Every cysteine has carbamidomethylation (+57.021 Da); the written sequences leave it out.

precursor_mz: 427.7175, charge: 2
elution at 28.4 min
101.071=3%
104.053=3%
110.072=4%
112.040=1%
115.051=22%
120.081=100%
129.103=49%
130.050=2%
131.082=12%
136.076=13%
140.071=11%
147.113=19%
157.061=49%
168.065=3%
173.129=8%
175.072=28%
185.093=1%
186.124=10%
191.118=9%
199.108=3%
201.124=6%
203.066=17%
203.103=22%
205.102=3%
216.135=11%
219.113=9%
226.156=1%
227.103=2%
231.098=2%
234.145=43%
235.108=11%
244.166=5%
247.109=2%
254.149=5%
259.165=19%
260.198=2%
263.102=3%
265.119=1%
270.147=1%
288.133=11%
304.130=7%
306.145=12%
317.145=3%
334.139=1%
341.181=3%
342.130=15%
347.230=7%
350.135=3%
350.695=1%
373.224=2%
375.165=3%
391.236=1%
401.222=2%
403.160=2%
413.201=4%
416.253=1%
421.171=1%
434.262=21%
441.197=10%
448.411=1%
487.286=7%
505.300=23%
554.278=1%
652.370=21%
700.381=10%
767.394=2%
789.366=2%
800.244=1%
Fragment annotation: y(1) +K 147.11, y(2) +S 234.15, y(3) +L 347.23, y(4) +S 434.26, y(5) +A 505.30, y(6) +F 652.37, y(7) +D 767.39, b(2) +SD 203.07, b(3) +F 350.14, b(4) +A 421.17, y(1)-H2O 129.10, y(2)-H2O 216.14, y(4)-H2O 416.25, y(5)-H2O 487.29, b(4)-H2O 403.16, a(2) 175.07, SL-CO internal 173.13, FA-CO internal 191.12, SL internal 201.12, FA internal 219.11, DF-CO internal 235.11, DF internal 263.10, FAS-H2O internal 288.13, FAS internal 306.15, DFA internal 334.14, Imm-F 120.08
Potential peptides:
  SDFASLSK, secure, 99%
Calculated monoisotopic mass: 853.4181 Da
Mass error: +2.7 ppm
Bonds covered: 7 of 7
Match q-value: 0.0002

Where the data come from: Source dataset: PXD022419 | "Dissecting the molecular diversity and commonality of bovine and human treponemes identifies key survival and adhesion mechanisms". Recorded for this sample: organism: Treponema pedis; material: cell pellet. enzyme=trypsin. The instrument was Q Exactive.